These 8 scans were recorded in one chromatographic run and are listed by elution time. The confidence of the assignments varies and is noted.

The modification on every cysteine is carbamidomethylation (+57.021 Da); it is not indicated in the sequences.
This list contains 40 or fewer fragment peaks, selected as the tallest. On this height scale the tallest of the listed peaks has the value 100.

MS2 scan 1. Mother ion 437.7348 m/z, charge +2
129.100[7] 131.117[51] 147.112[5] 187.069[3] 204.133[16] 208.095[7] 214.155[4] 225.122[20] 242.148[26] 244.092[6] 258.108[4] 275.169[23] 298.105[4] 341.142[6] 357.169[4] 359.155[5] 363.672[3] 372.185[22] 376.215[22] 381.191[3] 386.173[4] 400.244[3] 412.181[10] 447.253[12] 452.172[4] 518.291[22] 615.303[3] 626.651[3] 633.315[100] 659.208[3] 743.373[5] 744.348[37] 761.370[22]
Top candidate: LQDAATAGK
Estimated probability: 0.99
Annotated peaks:
y1 147.112
y2 204.133
y3 275.169
y4 376.215
y5 447.253
y6 518.291
y7 633.315
y8 761.370
y8^2 381.191
b2 242.148
y1-18 129.100
y7-18 615.303
y8-17 744.348
y8-18^2 372.185
b2-17 225.122
a2 214.155
internal DA 187.069
internal QD 244.092
internal DAA 258.108
internal DAAT 359.155

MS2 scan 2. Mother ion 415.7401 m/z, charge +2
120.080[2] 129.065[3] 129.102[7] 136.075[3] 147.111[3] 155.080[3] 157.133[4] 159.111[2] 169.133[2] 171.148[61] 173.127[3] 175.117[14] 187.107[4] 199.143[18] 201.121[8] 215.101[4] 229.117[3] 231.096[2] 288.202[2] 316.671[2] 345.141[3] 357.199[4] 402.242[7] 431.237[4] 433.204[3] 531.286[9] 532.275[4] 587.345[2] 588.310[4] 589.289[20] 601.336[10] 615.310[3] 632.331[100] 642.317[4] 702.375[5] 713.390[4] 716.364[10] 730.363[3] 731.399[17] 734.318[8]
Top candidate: VVTENIR
Estimated probability: 0.50
Lower-ranked matches: VVTENLR 0.50
I/L variants: identical fragment masses.
Annotated peaks, assuming the first:
y1 175.117
y2 288.202
y3 402.242
y4 531.286
y5 632.331
y5^2 316.671
y6 731.399
b2 199.143
y5-17 615.310
y6-18 713.390
y6-18^2 357.199
a2 171.148
internal VT-28 173.127
internal VT 201.121
internal TE 231.096

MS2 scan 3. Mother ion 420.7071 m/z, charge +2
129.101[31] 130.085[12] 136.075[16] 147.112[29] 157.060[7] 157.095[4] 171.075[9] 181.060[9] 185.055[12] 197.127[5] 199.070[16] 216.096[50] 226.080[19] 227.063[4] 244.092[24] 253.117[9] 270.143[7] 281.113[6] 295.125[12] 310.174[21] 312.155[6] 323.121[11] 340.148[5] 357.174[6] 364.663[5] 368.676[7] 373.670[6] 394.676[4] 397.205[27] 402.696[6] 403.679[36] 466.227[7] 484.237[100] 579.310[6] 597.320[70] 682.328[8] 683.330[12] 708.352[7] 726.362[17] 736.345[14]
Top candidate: NEISSYK
Estimated probability: 0.50
Lower-ranked matches: NELSSYK 0.50
I/L variants: identical fragment masses.
Annotated peaks, assuming the first:
y1 147.112
y2 310.174
y3 397.205
y4 484.237
y5 597.320
y6 726.362
b2 244.092
b3 357.174
y1-18 129.101
y1-17 130.085
y4-18 466.227
y5-18 579.310
y6-18 708.352
b2-18 226.080
b2-17 227.063
b3-17 340.148
a2 216.096
Imm-Y 136.075

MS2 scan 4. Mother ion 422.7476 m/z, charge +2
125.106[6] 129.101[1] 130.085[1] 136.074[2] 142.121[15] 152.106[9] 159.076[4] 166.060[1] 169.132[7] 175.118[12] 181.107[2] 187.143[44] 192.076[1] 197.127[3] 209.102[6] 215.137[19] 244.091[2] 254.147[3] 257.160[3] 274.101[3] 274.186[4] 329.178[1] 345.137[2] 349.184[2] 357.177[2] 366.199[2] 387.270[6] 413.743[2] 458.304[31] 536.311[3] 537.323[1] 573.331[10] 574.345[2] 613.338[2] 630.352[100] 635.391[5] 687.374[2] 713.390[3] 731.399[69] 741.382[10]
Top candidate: LTGDAIVR
Estimated probability: 0.99
Annotated peaks:
y1 175.118
y2 274.186
y3 387.270
y4 458.304
y5 573.331
y6 630.352
y7 731.399
y7^2 366.199
b2 215.137
y2-17 257.160
y7-18 713.390
b2-18 197.127
b3-18 254.147
a2 187.143
prec-18^2 413.743
internal TG 159.076
internal GDA 244.091
internal TGD 274.101
internal TGDA 345.137
internal GDAI 357.177

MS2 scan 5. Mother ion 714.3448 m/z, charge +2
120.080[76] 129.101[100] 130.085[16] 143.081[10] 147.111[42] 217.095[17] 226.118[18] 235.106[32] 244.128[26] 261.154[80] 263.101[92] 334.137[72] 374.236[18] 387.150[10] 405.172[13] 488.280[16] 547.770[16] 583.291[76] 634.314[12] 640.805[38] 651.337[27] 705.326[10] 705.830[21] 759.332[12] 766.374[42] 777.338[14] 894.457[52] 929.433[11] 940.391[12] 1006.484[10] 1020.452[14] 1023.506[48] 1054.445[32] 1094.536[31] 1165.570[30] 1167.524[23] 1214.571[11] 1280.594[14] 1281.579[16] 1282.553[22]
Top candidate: FDAAEKDYNLNK
Estimated probability: 0.99
Annotated peaks:
y1 147.111
y2 261.154
y3 374.236
y4 488.280
y5 651.337
y6 766.374
y7 894.457
y8 1023.506
y9 1094.536
y9^2 547.770
y10 1165.570
y10^2 583.291
y11 1280.594
y11^2 640.805
b2 263.101
b3 334.137
b4 405.172
b7 777.338
b8 940.391
b9 1054.445
b10 1167.524
b11 1281.579
y1-18 129.101
y1-17 130.085
y2-17 244.128
y5-17 634.314
y8-17 1006.484
b7-18 759.332
a2 235.106
prec-18^2 705.326
prec-17^2 705.830
internal AA 143.081
internal DAAE 387.150
Imm-F 120.080

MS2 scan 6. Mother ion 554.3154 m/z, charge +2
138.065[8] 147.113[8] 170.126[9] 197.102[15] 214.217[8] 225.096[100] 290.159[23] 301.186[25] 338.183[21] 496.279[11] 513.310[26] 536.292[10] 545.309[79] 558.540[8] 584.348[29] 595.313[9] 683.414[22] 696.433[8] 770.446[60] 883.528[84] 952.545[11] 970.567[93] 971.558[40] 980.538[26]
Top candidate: HSLSVAPIAGR
Estimated probability: 0.99
Annotated peaks:
y5 513.310
y6 584.348
y7 683.414
y8 770.446
y9 883.528
y10 970.567
b2 225.096
b3 338.183
b6 595.313
y5-17 496.279
y10-18 952.545
a2 197.102
prec-18^2 545.309

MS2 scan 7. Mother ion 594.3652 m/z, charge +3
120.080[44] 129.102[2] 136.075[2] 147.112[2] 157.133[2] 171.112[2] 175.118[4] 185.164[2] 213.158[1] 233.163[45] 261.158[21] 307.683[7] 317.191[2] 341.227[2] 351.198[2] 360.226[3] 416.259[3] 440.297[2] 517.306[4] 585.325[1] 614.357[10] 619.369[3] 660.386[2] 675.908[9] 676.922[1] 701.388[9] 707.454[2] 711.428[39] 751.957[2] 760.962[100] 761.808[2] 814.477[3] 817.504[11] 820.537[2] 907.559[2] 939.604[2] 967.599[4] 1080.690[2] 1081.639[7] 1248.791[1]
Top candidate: FLVALRPGIISPTVAAR
Estimated probability: 0.99
Annotated peaks:
y1 175.118
y3 317.191
y4 416.259
y5 517.306
y6 614.357
y6^2 307.683
y7 701.388
y7^2 351.198
y8 814.477
y11 1081.639
y12^2 619.369
y13^2 675.908
y14^2 711.428
y15^2 760.962
y16^2 817.504
b2 261.158
b3 360.226
b9 967.599
b10 1080.690
y15-18^2 751.957
a2 233.163
a9 939.604
internal VA 171.112
internal LV-28 185.164
internal LV 213.158
internal ALR 341.227
internal VALR 440.297
Imm-F 120.080

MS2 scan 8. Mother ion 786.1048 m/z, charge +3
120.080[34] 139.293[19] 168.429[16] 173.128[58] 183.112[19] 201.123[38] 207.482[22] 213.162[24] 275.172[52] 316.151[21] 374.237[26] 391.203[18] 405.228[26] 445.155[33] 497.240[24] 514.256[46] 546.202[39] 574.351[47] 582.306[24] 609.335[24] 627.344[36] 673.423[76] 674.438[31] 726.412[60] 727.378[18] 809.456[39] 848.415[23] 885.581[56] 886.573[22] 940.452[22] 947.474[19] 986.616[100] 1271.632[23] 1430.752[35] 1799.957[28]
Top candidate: QASGAVLVTVDDDVTVLVTVVGAK
Estimated probability: 0.90
Annotated peaks:
y3 275.172
y4 374.237
y6 574.351
y7 673.423
y9 885.581
y10 986.616
y14 1430.752
b6 514.256
b7 627.344
b8 726.412
b13 1271.632
y2-17 201.123
b6-17 497.240
b7-18 609.335
b9-18 809.456
internal TVD 316.151
internal VDDD 445.155

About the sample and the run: For digestion, trypsin was used. Spectra from Orbitrap Exploris 480, fragmentation method HCD.